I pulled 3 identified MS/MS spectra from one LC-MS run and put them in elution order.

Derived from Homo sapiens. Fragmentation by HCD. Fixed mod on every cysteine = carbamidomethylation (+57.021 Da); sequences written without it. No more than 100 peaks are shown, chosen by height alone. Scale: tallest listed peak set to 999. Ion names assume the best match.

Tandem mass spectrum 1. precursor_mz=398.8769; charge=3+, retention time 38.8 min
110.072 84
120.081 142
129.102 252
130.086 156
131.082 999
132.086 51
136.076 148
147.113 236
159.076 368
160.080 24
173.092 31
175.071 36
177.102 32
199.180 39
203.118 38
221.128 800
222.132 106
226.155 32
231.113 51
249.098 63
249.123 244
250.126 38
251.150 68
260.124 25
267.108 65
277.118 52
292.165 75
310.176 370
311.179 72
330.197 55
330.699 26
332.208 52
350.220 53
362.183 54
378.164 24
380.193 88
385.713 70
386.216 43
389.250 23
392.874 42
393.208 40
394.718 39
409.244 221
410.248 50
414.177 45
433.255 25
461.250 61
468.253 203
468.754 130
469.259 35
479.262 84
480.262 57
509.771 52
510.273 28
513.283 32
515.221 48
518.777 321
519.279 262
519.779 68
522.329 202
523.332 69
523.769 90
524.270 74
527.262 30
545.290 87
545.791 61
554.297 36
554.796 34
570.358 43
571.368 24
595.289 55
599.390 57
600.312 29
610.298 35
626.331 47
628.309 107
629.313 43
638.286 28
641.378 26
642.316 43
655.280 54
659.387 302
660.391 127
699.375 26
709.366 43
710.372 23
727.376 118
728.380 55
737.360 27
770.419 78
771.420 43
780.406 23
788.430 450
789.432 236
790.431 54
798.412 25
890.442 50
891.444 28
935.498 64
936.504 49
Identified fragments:
mz,ion
131.08,a(2)
221.13,int(TF-CO)
788.43,y(6)
310.18,y(2)
159.08,b(2)
518.78,y(8)^2
659.39,y(5)
519.28,y(8)^2 13C
129.10,y(1)-H2O
249.12,int(TF)
789.43,y(6) 13C
147.11,y(1)
409.24,y(3)
468.25,y(7)^2
522.33,y(4)
130.09,y(1)-NH3
136.08,Y immonium
120.08,F immonium
468.75,y(7)^2 13C
660.39,y(5) 13C
222.13,int(TF-CO) 13C
380.19,int(EHL)
545.29,y(9)-H2O^2
479.26,int(EHLV)
110.07,H immonium
770.42,y(6)-H2O
292.17,y(2)-H2O
311.18,y(2) 13C
385.71,y(6)-H2O^2
523.33,y(4) 13C
519.78,y(8)^2 13C2
251.15,int(HL)
267.11,int(EH)
935.50,y(7)
249.10,int(EH-H2O)
545.79,y(9)-H2O^2 13C
480.26,int(EHLV) 13C
330.20,y(5)^2
655.28,b(6)-H2O
362.18,int(EHL-H2O)
790.43,y(6) 13C2
350.22,int(HLV)
509.77,y(8)-H2O^2
277.12,int(FE)
132.09,a(2) 13C
231.11,int(TF-H2O)
410.25,y(3) 13C
936.50,y(7) 13C
515.22,int(TFEH)
414.18,int(FEH)
771.42,y(6)-H2O 13C
386.22,y(6)-H2O^2 13C
392.87,precursor-H2O^3
393.21,precursor-H2O^3 13C
394.72,y(6)^2
250.13,int(TF) 13C
554.30,y(9)^2
469.26,y(7)^2 13C2
554.80,y(9)^2 13C
513.28,int(HLVY)
173.09,int(AT)
527.26,int(FEHL)
510.27,y(8)-H2O^2 13C
330.70,y(5)^2 13C
260.12,b(3)
378.16,int(TFE)
160.08,b(2) 13C
Sequence: SATFEHLVYK (99%)
Modified residues: none
Elemental formula: C56H83N13O16

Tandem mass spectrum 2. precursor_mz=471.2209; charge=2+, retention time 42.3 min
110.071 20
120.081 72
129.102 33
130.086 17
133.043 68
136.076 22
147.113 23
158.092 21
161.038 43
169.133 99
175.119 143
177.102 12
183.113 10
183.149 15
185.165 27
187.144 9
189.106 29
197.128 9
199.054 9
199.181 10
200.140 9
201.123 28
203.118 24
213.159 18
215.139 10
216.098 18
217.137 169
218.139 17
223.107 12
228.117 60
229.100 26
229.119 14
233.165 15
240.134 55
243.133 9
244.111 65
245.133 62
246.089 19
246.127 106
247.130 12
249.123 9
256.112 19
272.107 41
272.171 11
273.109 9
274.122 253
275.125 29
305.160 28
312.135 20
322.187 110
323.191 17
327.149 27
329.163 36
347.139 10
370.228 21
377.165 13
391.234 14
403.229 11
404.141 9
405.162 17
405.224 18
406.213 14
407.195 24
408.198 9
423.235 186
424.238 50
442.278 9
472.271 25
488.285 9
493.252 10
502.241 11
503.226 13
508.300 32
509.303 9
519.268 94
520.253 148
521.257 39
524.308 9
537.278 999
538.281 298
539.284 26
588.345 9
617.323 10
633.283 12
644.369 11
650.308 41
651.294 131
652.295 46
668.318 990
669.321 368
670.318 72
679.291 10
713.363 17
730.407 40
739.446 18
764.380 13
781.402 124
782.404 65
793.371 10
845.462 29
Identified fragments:
mz,ion
537.28,y(4)
668.32,y(5)
669.32,y(5) 13C
538.28,y(4) 13C
274.12,b(2)
423.24,y(3)
217.14,int(IM-CO)
520.25,y(4)-NH3
175.12,y(1)
651.29,y(5)-NH3
781.40,y(6)
322.19,y(2)
246.13,a(2)
519.27,y(4)-H2O
670.32,y(5) 13C2
120.08,F immonium
133.04,a(1)
782.40,y(6) 13C
245.13,int(IM)
424.24,y(3) 13C
652.30,y(5)-NH3 13C
650.31,y(5)-H2O
521.26,y(4)-NH3 13C
275.13,b(2) 13C
305.16,y(2)-NH3
539.28,y(4) 13C2
158.09,y(1)-NH3
256.11,b(2)-H2O
246.09,int(MN)
216.10,int(NT)
405.22,y(3)-H2O
323.19,y(2) 13C
405.16,b(3)
218.14,int(IM-CO) 13C
406.21,y(3)-NH3
377.17,a(3)
764.38,y(6)-NH3
247.13,a(2) 13C
347.14,int(MNT)
249.12,int(TF)
Sequence: CIMNTFR (99%)
Modified residues: only the fixed ones
Elemental formula: C39H64N12O11S2
Protein match: Disintegrin and metalloproteinase domain-containing protein 21 (ADAM21, Q9UKJ8)
Taxon: Homo sapiens

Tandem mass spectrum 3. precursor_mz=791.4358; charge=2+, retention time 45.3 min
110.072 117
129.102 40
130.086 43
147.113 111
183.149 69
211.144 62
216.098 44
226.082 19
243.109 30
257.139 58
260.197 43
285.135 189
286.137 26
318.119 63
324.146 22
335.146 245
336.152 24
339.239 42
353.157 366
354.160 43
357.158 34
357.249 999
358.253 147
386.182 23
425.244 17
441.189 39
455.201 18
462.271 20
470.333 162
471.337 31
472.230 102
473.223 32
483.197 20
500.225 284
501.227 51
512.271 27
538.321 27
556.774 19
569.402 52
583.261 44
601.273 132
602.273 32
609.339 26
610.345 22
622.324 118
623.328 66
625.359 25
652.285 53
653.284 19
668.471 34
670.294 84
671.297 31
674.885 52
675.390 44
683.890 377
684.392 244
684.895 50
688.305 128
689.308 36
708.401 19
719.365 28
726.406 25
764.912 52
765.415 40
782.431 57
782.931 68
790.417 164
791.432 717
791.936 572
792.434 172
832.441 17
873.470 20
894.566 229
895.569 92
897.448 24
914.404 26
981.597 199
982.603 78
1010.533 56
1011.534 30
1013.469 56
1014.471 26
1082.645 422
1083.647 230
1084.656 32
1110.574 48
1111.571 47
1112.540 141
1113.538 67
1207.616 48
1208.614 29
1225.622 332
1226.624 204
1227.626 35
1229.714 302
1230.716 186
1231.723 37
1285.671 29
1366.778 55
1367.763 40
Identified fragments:
mz,ion
357.25,y(3)
791.43,precursor^2
791.94,precursor^2 13C
1082.65,y(10)
683.89,y(12)^2
353.16,b(3)
1225.62,b(11)
1229.71,y(11)
500.23,b(4)
335.15,b(3)-H2O
684.39,y(12)^2 13C
1083.65,y(10) 13C
894.57,y(8)
1226.62,b(11) 13C
981.60,y(9)
285.14,int(HF)
1230.72,y(11) 13C
792.43,precursor^2 13C2
470.33,y(4)
358.25,y(3) 13C
1112.54,b(10)
601.27,b(5)
688.31,b(6)
110.07,H immonium
147.11,y(1)
472.23,a(4)
895.57,y(8) 13C
670.29,b(6)-H2O
982.60,y(9) 13C
183.15,int(IP-CO)
782.93,precursor-H2O^2 13C
1113.54,b(10) 13C
211.14,int(IP)
257.14,int(HF-CO)
782.43,precursor-H2O^2
1013.47,b(9)
1366.78,y(12)
674.89,y(12)-H2O^2
569.40,y(5)
501.23,b(4) 13C
684.90,y(12)^2 13C2
1207.62,b(11)-H2O
583.26,b(5)-H2O
675.39,y(12)-H2O^2 13C
216.10,b(2)
130.09,y(1)-NH3
260.20,y(2)
354.16,b(3) 13C
339.24,y(3)-H2O
129.10,y(1)-H2O
1231.72,y(11) 13C2
689.31,b(6) 13C
1227.63,b(11) 13C2
668.47,y(6)
602.27,b(5) 13C
1084.66,y(10) 13C2
671.30,b(6)-H2O 13C
471.34,y(4) 13C
1208.61,b(11)-H2O 13C
538.32,int(PEVVI)
286.14,int(HF) 13C
914.40,b(8)
1014.47,b(9) 13C
336.15,b(3)-H2O 13C
386.18,int(HFT)
483.20,b(4)-NH3
556.77,b(10)^2
Sequence: SQHFTSPEVVIPLK (99%)
Modified residues: none
Elemental formula: C73H116N18O21
Protein match: Disintegrin and metalloproteinase domain-containing protein 21 (ADAM21, Q9UKJ8)
Taxon: Homo sapiens